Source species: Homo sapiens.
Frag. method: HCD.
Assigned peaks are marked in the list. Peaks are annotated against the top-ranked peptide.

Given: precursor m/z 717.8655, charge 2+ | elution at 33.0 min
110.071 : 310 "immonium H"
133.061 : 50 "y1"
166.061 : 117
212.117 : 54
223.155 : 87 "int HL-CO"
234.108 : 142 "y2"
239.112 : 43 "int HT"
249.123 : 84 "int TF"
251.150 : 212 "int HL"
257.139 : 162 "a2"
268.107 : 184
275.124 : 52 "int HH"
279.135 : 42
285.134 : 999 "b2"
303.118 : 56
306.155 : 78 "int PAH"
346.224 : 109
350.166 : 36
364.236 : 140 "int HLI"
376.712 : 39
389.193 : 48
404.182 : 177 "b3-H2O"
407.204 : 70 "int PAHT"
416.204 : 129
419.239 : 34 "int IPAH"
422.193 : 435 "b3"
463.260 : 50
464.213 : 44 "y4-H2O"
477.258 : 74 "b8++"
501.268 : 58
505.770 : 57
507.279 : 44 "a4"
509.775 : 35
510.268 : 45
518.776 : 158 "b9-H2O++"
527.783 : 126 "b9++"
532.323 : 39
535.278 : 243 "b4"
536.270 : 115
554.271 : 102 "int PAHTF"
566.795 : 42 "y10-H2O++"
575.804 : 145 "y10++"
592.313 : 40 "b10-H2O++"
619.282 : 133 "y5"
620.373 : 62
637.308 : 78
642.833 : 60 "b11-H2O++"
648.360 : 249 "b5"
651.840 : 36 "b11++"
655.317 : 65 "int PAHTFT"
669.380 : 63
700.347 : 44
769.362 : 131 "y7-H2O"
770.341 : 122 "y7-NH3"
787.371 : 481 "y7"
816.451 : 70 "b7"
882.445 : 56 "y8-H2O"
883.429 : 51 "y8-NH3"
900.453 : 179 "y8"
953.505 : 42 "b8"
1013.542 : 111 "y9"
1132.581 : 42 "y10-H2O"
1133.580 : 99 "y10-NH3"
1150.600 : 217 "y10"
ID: FHHLIPAHTFTN (99%)
Mods: none
Monoisotopic mass: 1433.7204 Da
Mass error: -2.8 ppm
Intensity explained: 81%
Protein: Endonuclease/exonuclease/phosphatase family domain-containing protein 1 (EEPD1, Q7L9B9)
Residues: 466-477
Taxon: Homo sapiens
Order taken from the database: F1-H2, P6-A7